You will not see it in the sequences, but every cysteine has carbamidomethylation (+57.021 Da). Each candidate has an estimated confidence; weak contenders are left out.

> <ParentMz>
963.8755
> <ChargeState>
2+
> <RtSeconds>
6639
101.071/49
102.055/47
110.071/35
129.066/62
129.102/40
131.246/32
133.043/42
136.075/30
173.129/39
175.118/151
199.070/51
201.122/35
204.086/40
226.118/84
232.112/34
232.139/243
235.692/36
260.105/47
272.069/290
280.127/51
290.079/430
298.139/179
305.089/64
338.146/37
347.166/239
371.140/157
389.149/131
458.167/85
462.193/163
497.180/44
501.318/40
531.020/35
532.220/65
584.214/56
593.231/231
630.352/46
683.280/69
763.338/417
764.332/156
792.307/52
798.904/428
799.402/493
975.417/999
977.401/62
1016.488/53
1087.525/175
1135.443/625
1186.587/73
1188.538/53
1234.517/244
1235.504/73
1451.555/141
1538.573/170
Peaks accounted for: 175.12 y1; 232.14 y2; 347.17 y3; 462.19 y4; 593.23 y5; 763.34 y7; 975.42 y9; 1135.44 y10; 1234.52 y11; 1451.56 y13; 290.08 b2; 389.15 b3; 792.31 b7; 272.07 b2-H2O; 371.14 b3-H2O; 458.17 b4-H2O; 102.06 a1; 232.11 CV-CO internal; 260.11 CV internal; 305.09 SGC internal; 133.04 imm. C(cam)
Suggested sequence: ECVSGCVCPDGLMDDGR
Confidence: confident
Modified residues: only the fixed ones
Precursor error: -0.6 ppm
Bond coverage: 12 of 16
Neutral mass: 1925.736 Da
Order not shown by the fragments: E1-C2, G5-C6, P9-D10, G11-L12

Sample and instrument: The sample is from Homo sapiens. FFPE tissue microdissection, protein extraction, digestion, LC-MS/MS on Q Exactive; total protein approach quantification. Sample conditions: material: colorectal tissue, microdissected cells (FFPE); clinical group: normal mucosa. The experiment used HCD for fragmentation.